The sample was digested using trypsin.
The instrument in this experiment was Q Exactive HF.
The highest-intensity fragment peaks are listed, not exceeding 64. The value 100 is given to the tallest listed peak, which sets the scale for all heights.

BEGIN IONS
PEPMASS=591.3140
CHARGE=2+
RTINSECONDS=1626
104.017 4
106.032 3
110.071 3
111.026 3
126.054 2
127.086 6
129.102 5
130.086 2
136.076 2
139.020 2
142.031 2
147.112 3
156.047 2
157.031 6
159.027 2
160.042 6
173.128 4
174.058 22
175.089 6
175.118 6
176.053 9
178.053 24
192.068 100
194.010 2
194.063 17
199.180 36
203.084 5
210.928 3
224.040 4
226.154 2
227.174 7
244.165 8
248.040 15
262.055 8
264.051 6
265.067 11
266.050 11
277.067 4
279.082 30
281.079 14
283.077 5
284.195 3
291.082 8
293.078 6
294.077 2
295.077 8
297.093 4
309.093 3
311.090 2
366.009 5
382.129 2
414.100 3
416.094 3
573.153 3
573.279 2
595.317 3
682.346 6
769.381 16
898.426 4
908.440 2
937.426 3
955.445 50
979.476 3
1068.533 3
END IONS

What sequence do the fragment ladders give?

Neutral mass 1180.613 Da (precursor m/z 591.3140, 2+).

From a start of water plus a proton (19.018), the y ions read from the C-terminal end:
y1 175.118: +156.100 = R
y 595.317: +420.199 = a gap of unknown composition
y 682.346: +87.029 = S
y 769.381: +87.035 = S
y 898.426: +129.045 = E
y 955.445: +57.019 = G
y 1068.533: +113.088 = L/I
Step from the last y ion to MH+: 113.09 = L/I

b ladder, starting at 1.007 for a proton, read from the N-terminus:
b2 227.174: +226.167 = a mass that would fit L/I + L/I
b3 284.195: +57.021 = G

What the steps support is LLGESS<gap 420.199>R; they leave the rest open. L stands for leucine or isoleucine, which have the same mass.

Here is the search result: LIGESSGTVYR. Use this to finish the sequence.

- GTVY: calculated 420.201, observed 420.199
Peptide mass: 1180.609 Da (calculated).

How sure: confident
Fragment matches: y9 955.45; a2 199.18; y7 769.38; b2 227.17; y1 175.12; y6 682.35; y8 898.43; y9-H2O 937.43; y10 1068.53; y5 595.32; b3 284.20; Imm-Y 136.08